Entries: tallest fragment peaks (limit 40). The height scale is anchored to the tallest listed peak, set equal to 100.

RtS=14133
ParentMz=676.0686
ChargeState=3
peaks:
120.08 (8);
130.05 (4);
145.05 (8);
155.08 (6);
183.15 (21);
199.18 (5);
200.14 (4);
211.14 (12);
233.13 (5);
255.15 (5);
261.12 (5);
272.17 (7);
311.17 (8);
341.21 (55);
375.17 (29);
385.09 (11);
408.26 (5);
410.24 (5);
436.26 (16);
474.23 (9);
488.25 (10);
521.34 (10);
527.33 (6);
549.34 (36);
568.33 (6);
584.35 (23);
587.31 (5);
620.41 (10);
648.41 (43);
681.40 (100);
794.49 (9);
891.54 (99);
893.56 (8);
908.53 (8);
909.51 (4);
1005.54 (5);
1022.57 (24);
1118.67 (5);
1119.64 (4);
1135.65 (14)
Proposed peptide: PAGPLIVPYNLPLPGGVVPR
How sure: high, 99%
Modified residues: none
Calculated monoisotopic mass: 2025.1775 Da
Precursor error: +3.2 ppm
Explained intensity: 90%
Backbone bonds with an ion: 11 of 19
Protein match: Galectin-3 (LGALS3, P17931)
Residues: 110-129
Protein's organism: Homo sapiens
Neutral mass: 2025.184 Da
Residues the ladder does not order: P1-L5, P8-Y9, G16-V18, P19-R20
Peak annotations: {"int GP": 155.08, "int PL-CO": 183.15, "int PL": 211.14, "int PY-CO": 233.13, "y2-NH3": 255.15, "int PY": 261.12, "y2": 272.17, "int PGGV": 311.17, "y7 2+": 341.21, "int PYN": 375.17, "a5": 408.26, "int PGGVV": 410.24, "b5": 436.26, "int VPYN": 474.23, "int PYNL": 488.25, "a6": 521.34, "y5": 527.33, "b6": 549.34, "y6": 584.35, "a7": 620.41, "b7": 648.41, "y7": 681.40, "y8": 794.49, "y9": 891.54, "b9": 908.53, "b10-NH3": 1005.54, "b10": 1022.57, "y11": 1118.67, "b11": 1135.65}

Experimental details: Species of origin: Homo sapiens. The sample: material: cell line; strain: OVISE. Fragment ions were generated by HCD.